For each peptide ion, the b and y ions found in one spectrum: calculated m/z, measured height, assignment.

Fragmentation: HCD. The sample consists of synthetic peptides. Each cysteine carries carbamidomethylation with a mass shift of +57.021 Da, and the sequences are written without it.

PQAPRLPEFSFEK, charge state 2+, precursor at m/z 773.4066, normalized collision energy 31
147.113=90 <y1>
226.119=100 <b2>
276.155=50 <y2>
297.156=50 <b3>
423.224=40 <y3>
445.248=20 <b8++>
510.256=40 <y4>
518.782=20 <b9++>
550.310=10 <b5>
562.298=50 <b10++>
657.324=30 <y5>
663.394=20 <b6>
700.354=30 <b12++>
724.880=20 <y12++>
883.420=20 <y7>
889.489=50 <b8>
1036.557=40 <b9>
1123.589=50 <b10>
1249.658=40 <y10>
1270.658=60 <b11>
1320.695=30 <y11>
1399.700=50 <b12>

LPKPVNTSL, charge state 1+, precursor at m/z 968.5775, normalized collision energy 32
211.144=18 <b2>
339.239=25 <b3>
434.225=11 <y4>
535.360=30 <b5>
630.346=100 <y6>
649.403=20 <b6>
750.451=17 <b7>
758.441=23 <y7>
855.493=35 <y8>

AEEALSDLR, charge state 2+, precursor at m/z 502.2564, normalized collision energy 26
175.119=5 <y1>
201.087=98 <b2>
288.203=46 <y2>
302.177=6 <y5++>
330.130=31 <b3>
401.167=21 <b4>
402.217=1 <y7++>
403.230=15 <y3>
466.738=1 <y8++>
490.262=76 <y4>
514.251=5 <b5>
603.346=59 <y5>
674.383=65 <y6>
803.426=100 <y7>
932.468=2 <y8>

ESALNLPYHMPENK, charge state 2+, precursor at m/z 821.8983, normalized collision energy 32
147.113=8 <y1>
217.082=9 <b2>
261.156=29 <y2>
288.119=33 <b3>
390.198=2 <y3>
401.203=7 <b4>
487.251=83 <y4>
508.237=8 <y8++>
515.246=8 <b5>
564.779=5 <y9++>
618.292=28 <y5>
621.800=3 <y10++>
628.330=10 <b6>
678.342=4 <y11++>
713.861=5 <y12++>
755.350=22 <y6>
757.377=2 <y13++>
888.446=2 <b8>
918.414=7 <y7>
1015.467=100 <y8>
1025.505=9 <b9>
1128.551=22 <y9>
1156.546=10 <b10>
1242.594=22 <y10>
1355.678=6 <y11>
1382.641=4 <b12>
1426.715=3 <y12>

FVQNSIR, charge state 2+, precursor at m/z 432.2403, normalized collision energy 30
175.119=15 <y1>
247.144=10 <b2>
288.203=3 <y2>
309.172=2 <y5++>
358.706=1 <y6++>
375.235=7 <y3>
489.278=27 <y4>
617.337=100 <y5>
716.405=16 <y6>

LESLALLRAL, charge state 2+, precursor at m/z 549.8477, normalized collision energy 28
132.102=2 <y1>
203.139=6 <y2>
243.134=54 <b2>
330.166=22 <b3>
359.240=14 <y3>
443.250=6 <b4>
448.782=7 <b8++>
472.324=29 <y4>
484.300=7 <b9++>
514.287=8 <b5>
585.408=34 <y5>
627.371=7 <b6>
656.445=67 <y6>
769.529=15 <y7>
856.561=100 <y8>
896.556=7 <b8>
985.604=13 <y9>

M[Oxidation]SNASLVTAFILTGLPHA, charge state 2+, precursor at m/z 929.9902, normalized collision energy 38
227.114=37 <y2>
235.075=39 <b2>
324.167=100 <y3>
349.118=24 <b3>
420.155=17 <b4>
494.272=9 <y5>
507.187=3 <b5>
595.320=8 <y6>
620.271=1 <b6>
708.404=5 <y7>
821.488=2 <y8>
968.556=2 <y9>
1039.594=1 <y10>
1140.641=3 <y11>
1239.710=2 <y12>

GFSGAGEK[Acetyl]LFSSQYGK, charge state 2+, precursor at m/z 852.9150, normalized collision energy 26
147.113=6 <y1>
204.134=35 <y2>
205.097=19 <b2>
292.129=10 <b3>
349.151=6 <b4>
367.198=37 <y3>
420.188=19 <b5>
477.209=4 <b6>
495.256=15 <y4>
550.293=4 <y9++>
582.288=32 <y5>
606.252=9 <b7>
614.814=2 <y10++>
643.325=7 <y11++>
669.320=81 <y6>
678.843=7 <y12++>
707.354=17 <y13++>
750.870=36 <y14++>
776.357=13 <b8>
816.389=100 <y7>
824.404=4 <y15++>
889.441=16 <b9>
929.473=77 <y8>
1036.510=10 <b10>
1099.578=57 <y9>
1123.542=4 <b11>
1210.574=4 <b12>
1228.621=21 <y10>
1285.642=84 <y11>
1338.632=4 <b13>
1356.679=15 <y12>
1413.701=15 <y13>
1500.733=11 <y14>
1501.696=7 <b14>

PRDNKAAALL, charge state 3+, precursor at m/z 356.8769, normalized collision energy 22
132.102=54 <y1>
245.186=4 <y2>
254.161=2 <b2>
341.685=6 <b6++>
369.188=3 <b3>
377.204=14 <b7++>
412.722=57 <b8++>
469.264=100 <b9++>
483.231=2 <b4>
611.326=6 <b5>
682.363=6 <b6>
753.400=4 <b7>
824.437=3 <b8>

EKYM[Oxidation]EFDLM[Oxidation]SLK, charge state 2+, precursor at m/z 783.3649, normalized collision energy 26
147.113=37 <y1>
258.145=37 <b2>
260.197=20 <y2>
347.229=43 <y3>
421.208=72 <b3>
494.264=26 <y4>
568.244=19 <b4>
573.264=6 <y9++>
607.348=65 <y5>
610.254=7 <b9++>
653.770=6 <b10++>
654.796=39 <y10++>
697.286=19 <b5>
718.844=57 <y11++>
722.375=46 <y6>
844.355=9 <b6>
869.444=67 <y7>
959.382=31 <b7>
998.486=76 <y8>
1072.466=9 <b8>
1145.522=54 <y9>
1219.501=6 <b9>
1306.533=6 <b10>
1308.585=100 <y10>
1419.617=7 <b11>